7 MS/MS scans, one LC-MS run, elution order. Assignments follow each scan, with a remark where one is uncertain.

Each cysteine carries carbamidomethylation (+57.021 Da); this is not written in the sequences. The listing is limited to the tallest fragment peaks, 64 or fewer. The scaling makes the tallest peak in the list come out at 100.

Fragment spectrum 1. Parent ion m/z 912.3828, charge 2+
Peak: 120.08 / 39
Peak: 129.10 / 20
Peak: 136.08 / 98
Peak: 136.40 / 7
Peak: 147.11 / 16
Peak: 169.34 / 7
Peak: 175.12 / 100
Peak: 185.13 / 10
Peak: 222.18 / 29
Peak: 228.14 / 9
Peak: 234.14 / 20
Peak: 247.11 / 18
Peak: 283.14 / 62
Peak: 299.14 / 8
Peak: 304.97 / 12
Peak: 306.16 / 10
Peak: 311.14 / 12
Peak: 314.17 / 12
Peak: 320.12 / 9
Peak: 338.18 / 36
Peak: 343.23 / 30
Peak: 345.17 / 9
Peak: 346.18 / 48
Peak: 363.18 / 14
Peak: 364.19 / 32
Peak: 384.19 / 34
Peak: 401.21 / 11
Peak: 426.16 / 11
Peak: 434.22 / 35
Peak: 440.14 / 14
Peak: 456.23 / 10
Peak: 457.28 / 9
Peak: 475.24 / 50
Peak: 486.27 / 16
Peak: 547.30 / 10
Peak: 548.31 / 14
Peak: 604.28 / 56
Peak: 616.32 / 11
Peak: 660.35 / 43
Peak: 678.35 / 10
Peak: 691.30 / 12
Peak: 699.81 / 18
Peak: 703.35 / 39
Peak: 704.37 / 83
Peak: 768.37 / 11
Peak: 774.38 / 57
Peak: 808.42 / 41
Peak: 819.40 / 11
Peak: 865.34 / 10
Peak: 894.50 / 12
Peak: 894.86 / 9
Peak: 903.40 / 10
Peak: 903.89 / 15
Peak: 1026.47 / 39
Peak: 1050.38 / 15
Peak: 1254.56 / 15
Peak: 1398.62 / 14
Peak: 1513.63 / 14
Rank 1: YFDGSGGNN[Deamidated]HAVEHYR (fair, 70%); or YFDGSGGN[Deamidated]NHAVEHYR (speculative, 25%)
Organism: Mus musculus; Precursor neutral mass: 1822.751 Da
Labelled peaks for the first candidate:
120.08 → F immonium
136.08 → Y immonium
175.12 → y1
283.14 → a2
311.14 → b2
320.12 → internal FDG
338.18 → y2
426.16 → b3
475.24 → y3
604.28 → y4
691.30 → y13-NH3++
699.81 → y13++
703.35 → y5
774.38 → y6
903.89 → precursor-NH3++
1026.47 → y8
1050.38 → b10
1254.56 → y11
1398.62 → y13
1513.63 → y14

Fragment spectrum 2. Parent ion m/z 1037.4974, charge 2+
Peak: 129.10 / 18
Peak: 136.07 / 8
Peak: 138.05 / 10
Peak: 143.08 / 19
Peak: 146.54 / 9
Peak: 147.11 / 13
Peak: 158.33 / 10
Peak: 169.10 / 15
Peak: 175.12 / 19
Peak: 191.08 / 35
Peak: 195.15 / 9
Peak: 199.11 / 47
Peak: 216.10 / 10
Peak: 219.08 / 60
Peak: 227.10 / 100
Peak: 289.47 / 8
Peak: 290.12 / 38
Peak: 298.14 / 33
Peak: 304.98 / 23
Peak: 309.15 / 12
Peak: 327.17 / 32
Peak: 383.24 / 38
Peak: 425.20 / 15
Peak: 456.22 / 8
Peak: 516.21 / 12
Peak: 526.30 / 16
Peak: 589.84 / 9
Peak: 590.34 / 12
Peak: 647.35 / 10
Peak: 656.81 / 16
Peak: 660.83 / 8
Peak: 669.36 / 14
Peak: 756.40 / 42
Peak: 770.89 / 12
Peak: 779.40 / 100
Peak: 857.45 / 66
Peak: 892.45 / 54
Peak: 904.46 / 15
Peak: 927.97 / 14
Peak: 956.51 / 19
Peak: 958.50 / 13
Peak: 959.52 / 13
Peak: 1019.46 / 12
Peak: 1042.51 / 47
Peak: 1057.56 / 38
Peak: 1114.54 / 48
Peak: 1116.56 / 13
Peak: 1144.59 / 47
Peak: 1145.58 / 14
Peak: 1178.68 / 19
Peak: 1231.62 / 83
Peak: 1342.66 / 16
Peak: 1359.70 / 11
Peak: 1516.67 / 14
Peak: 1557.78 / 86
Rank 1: SMAPEPTQSSTVTSSAQHVK via the M+1 peak (firm, 99%)
Elemental formula: C85H141N25O33S; Cleavages seen: 13 of 19; Organism: Mus musculus; Precursor neutral mass: 2072.980 Da (M+1 peak); Order taken from the database: S1-M2, P4-E5, P6-T7, S15-Q17, H18-V19
Labelled peaks:
129.10 → y1-H2O
147.11 → y1
169.10 → internal AP
191.08 → a2
199.11 → internal PT
216.10 → internal QS
219.08 → b2
227.10 → internal PE
290.12 → b3
298.14 → internal APE
309.15 → internal PTQ-H2O
327.17 → internal PTQ
383.24 → y3
425.20 → internal PEPT
516.21 → b5
669.36 → y6
756.40 → y7
770.89 → y15-NH3++
779.40 → y15++
857.45 → y8
892.45 → y17++
927.97 → y18++
956.51 → y9
1057.56 → y10
1144.59 → y11
1231.62 → y12
1342.66 → y13-NH3
1359.70 → y13
1557.78 → y15

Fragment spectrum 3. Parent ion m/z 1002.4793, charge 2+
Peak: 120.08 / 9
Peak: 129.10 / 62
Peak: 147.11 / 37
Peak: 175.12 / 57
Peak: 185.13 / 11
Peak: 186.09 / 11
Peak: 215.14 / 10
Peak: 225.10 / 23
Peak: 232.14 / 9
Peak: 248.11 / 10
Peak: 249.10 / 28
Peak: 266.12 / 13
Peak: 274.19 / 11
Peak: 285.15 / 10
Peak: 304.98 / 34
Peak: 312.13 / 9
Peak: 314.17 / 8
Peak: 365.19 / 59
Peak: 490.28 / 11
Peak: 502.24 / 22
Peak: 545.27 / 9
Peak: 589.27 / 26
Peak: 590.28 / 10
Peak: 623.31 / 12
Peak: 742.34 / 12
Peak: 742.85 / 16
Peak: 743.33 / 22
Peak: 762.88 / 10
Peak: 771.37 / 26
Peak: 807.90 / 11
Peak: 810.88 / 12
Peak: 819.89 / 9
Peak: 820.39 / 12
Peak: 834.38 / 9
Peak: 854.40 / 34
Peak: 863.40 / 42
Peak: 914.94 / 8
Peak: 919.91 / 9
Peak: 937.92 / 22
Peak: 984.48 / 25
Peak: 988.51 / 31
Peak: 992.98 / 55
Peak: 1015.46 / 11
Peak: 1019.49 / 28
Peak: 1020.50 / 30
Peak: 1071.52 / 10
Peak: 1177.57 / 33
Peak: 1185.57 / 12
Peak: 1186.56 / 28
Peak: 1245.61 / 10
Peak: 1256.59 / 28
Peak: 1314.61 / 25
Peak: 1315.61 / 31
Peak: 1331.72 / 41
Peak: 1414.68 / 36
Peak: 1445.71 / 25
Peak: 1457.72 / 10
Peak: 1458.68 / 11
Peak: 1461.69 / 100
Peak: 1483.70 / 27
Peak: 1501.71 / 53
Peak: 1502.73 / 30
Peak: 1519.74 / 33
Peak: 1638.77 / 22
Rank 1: VSSDRPVSLEDEVSHSMK via the M+2 peak (good, 90%)
Elemental formula: C82H136N24O32S; Cleavages seen: 7 of 17; Organism: Mus musculus; Precursor neutral mass: 2002.944 Da (M+2 peak); Order taken from the database: V1-R5, P6-D11, S16-M17
Labelled peaks:
129.10 → y1-H2O
147.11 → y1
312.13 → internal SHS
365.19 → y3
502.24 → y4
545.27 → b5
589.27 → y5
742.34 → b14-NH3++
742.85 → b14-NH3++ isotope
810.88 → b15-NH3++
854.40 → b16-NH3++
919.91 → b17-NH3++
992.98 → precursor-NH3++
1185.57 → b11
1186.56 → b11 isotope
1314.61 → b12
1315.61 → b12 isotope
1457.72 → y13
1483.70 → b14-NH3

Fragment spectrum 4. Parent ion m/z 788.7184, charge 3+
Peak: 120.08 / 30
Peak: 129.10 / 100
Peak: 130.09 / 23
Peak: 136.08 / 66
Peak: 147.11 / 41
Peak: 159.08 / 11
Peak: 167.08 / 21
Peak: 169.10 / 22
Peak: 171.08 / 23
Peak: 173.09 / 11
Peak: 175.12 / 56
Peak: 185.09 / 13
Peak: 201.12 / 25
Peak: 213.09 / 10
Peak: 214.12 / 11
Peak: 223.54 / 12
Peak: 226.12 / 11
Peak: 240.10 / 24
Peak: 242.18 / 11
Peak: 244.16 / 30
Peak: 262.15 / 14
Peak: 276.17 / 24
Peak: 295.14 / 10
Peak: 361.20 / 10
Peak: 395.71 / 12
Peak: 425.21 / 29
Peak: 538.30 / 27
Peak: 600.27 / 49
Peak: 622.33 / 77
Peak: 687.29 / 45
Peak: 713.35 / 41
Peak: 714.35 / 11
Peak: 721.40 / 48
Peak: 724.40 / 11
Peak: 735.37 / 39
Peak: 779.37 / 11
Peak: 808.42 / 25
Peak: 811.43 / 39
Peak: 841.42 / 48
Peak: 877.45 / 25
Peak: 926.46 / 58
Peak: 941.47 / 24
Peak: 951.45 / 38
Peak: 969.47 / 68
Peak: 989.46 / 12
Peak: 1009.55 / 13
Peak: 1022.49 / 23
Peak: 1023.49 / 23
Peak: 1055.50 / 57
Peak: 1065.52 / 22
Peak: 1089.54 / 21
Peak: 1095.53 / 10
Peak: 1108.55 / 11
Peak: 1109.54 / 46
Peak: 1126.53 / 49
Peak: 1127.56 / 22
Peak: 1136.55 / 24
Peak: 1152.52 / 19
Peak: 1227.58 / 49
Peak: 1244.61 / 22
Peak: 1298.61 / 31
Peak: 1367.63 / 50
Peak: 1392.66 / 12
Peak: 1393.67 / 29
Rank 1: REEGQLQQPSVSASEGTGLMTR via the M+3 peak (good, 90%)
Elemental formula: C95H161N31O37S; Cleavages seen: 10 of 21; Organism: Mus musculus; Precursor neutral mass: 2363.133 Da (M+3 peak); Order taken from the database: R1-Q5, P9-V11, S14-E15, G16-M20
Labelled peaks:
175.12 → y1
276.17 → y2
600.27 → b5
713.35 → b6
735.37 → y7
841.42 → b7
941.47 → a8
951.45 → y9
969.47 → b8
1022.49 → y10
1023.49 → y10 isotope
1109.54 → y11
1136.55 → b10-NH3
1392.66 → y14
1393.67 → b13-NH3

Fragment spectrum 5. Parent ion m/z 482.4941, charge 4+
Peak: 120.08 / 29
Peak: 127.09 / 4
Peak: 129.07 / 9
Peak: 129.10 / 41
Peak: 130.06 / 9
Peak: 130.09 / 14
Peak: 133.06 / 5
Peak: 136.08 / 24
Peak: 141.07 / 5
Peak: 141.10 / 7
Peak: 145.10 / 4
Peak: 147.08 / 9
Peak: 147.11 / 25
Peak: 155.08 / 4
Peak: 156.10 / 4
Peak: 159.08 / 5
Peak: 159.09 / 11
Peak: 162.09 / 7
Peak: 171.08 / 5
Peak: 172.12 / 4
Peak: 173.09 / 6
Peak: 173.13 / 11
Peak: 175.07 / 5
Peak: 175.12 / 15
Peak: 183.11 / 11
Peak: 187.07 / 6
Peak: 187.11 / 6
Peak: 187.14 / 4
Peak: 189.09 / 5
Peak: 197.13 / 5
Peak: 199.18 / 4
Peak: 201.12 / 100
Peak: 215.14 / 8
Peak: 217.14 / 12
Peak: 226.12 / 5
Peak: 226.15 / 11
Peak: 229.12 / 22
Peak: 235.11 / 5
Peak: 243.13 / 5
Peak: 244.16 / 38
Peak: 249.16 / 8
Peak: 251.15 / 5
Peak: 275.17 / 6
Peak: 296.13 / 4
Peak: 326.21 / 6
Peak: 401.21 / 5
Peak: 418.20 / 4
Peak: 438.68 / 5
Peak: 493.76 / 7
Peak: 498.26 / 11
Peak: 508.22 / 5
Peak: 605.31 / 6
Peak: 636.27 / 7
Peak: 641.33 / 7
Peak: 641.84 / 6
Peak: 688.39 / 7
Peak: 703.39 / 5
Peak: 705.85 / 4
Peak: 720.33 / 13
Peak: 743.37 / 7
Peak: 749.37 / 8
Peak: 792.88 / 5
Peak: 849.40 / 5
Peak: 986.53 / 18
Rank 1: DLLSSEGTHPWTETKPK via the M+1 peak (firm, 99%)
Elemental formula: C85H132N22O29; Cleavages seen: 9 of 16; Organism: Mus musculus; Precursor neutral mass: 1925.947 Da (M+1 peak); Order taken from the database: D1-L2, G7-H9, P10-W11, T12-K15
Labelled peaks:
129.10 → y1-H2O
130.09 → y1-NH3
141.07 → internal GT-H2O
147.08 → internal SS-CO
147.11 → y1
159.08 → internal GT
159.09 → W immonium
175.07 → internal SS
187.07 → internal EG
201.12 → a2
226.15 → y2-H2O
229.12 → b2
244.16 → y2
296.13 → internal GTH
493.76 → y8++
641.33 → y11++
703.39 → y6
705.85 → y12++
743.37 → internal PWTETK
749.37 → y13++
792.88 → y14++
986.53 → y8

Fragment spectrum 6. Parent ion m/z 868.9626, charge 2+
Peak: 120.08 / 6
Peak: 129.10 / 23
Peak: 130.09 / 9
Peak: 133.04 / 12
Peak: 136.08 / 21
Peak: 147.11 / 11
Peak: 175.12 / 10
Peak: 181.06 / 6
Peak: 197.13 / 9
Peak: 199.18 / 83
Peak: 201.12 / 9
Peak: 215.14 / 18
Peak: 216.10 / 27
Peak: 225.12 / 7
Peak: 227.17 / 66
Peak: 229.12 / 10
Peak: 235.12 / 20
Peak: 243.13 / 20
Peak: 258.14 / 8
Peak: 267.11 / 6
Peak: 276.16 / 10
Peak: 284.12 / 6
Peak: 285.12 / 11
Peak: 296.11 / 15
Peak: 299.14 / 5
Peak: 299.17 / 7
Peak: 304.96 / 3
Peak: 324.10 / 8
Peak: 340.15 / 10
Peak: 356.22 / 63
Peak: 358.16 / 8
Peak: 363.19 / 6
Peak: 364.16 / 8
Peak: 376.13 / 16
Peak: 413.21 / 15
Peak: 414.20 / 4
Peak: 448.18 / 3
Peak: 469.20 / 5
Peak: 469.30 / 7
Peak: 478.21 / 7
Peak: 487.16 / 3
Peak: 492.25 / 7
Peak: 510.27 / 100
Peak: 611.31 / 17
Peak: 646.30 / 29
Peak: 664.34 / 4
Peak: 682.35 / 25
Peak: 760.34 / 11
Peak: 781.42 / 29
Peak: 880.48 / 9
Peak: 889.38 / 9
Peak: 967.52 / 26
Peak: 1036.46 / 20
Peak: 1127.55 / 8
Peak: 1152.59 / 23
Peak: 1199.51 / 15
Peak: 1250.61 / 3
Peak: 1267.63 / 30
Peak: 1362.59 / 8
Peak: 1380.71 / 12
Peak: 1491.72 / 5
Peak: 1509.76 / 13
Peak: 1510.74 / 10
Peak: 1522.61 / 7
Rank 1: IIEIN[Deamidated]GQSVVATPHEK via the M+1 peak (good, 90%)
Elemental formula: C76H126N20O26; Cleavages seen: 13 of 15; Organism: Mus musculus; Precursor neutral mass: 1735.911 Da (M+1 peak); Order taken from the database: G6-Q7
Labelled peaks:
129.10 → y1-H2O
130.09 → y1-NH3
147.11 → y1
199.18 → a2
201.12 → internal IN[Deamidated]-CO
215.14 → internal IE-CO
216.10 → internal QS
225.12 → internal IE-H2O
227.17 → b2
229.12 → internal IN[Deamidated]
235.12 → internal PH
243.13 → internal IE
258.14 → y2-H2O
267.11 → internal HE
276.16 → y2
340.15 → internal EIN[Deamidated]-H2O
356.22 → b3
358.16 → internal EIN[Deamidated]
364.16 → internal PHE
413.21 → y3
469.30 → b4
492.25 → y4-H2O
510.27 → y4
611.31 → y5
664.34 → y6-H2O
682.35 → y6
781.42 → y7
880.48 → y8
967.52 → y9
1152.59 → y11
1250.61 → y12-NH3
1267.63 → y12
1380.71 → y13
1509.76 → y14

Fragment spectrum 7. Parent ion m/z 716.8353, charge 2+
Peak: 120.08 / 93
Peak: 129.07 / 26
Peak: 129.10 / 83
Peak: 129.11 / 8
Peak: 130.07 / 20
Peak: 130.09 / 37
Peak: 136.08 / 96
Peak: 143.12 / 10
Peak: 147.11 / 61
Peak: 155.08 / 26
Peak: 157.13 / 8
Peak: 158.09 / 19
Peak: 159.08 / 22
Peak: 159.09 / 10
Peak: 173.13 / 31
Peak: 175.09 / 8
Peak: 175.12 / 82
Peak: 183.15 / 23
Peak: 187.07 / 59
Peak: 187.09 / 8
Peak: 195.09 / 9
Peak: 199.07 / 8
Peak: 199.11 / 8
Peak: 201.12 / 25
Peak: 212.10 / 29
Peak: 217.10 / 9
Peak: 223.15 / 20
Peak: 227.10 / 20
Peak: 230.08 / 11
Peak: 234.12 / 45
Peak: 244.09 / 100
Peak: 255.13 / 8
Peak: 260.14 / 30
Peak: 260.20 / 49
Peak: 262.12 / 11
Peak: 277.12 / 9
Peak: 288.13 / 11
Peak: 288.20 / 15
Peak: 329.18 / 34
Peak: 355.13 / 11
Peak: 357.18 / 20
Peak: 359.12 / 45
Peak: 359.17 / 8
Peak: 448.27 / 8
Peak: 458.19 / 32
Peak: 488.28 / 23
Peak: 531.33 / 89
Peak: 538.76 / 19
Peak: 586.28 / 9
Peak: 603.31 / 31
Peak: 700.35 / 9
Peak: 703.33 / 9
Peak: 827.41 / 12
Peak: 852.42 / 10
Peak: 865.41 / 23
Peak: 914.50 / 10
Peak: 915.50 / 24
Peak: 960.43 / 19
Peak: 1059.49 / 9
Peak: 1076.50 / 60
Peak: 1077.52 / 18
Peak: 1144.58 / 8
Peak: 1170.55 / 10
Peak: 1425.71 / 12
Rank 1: GEGLPNFDN[Deamidated]NNIK (fair, 75%); or GEGLPNFDNNN[Deamidated]IK (speculative, 20%)
Organism: Mus musculus; Precursor neutral mass: 1431.656 Da
Labelled peaks for the first candidate:
120.08 → F immonium
129.10 → y1-H2O
130.09 → y1-NH3
147.11 → y1
159.08 → a2
187.07 → b2
244.09 → b3
260.20 → y2
329.18 → a4
357.18 → b4
488.28 → y4
538.76 → y9++
586.28 → y5-NH3
603.31 → y5
865.41 → y7
1059.49 → y9-NH3
1076.50 → y9

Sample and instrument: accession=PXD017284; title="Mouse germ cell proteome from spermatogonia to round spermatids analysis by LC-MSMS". Material from Mus musculus was analysed. The sample: material: male germ cells; time: round spermatids; fraction: fraction 1. Digestion: trypsin. The instrument was Q Exactive HF, and the fragmentation method was HCD.